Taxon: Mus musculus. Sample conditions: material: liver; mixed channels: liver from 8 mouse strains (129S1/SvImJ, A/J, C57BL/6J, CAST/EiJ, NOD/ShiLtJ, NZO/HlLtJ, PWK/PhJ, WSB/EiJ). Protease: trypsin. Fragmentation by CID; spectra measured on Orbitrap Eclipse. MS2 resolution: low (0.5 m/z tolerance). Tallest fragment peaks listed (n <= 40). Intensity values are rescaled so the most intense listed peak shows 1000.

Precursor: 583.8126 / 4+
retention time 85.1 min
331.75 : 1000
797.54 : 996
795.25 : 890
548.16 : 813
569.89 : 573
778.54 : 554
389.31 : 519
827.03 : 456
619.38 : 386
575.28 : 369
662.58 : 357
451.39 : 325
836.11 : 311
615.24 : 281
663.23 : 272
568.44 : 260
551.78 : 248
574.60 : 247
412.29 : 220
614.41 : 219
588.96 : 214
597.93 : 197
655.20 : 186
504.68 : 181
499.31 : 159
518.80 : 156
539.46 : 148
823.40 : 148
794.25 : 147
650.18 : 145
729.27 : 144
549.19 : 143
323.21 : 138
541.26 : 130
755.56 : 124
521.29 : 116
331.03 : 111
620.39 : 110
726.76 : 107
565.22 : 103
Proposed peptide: (+304.21)-IEFEGQSVDFVDPNK(+304.21) - very strong
Elemental formula: C93[13C]14H164N20[15N]4O33; Backbone bonds with an ion: 10 of 14; Protein's organism: Mus musculus; Stretches of unproven order: I1-E4, F10-V11
Ions assigned:
- y3++, 331.75
- b7++, 548.16
- y7++, 569.89
- b11++, 778.54
- y4++, 389.31
- b12-H2O++, 827.03
- y8++, 619.38
- y3, 662.58
- y1, 451.39
- b12++, 836.11
- y9++, 663.23
- b8-H2O++, 588.96
- b8++, 597.93
- b9++, 655.20
- b7-H2O++, 539.46
- b4, 823.40
- y11++, 755.56
- y10++, 726.76
- y2, 565.22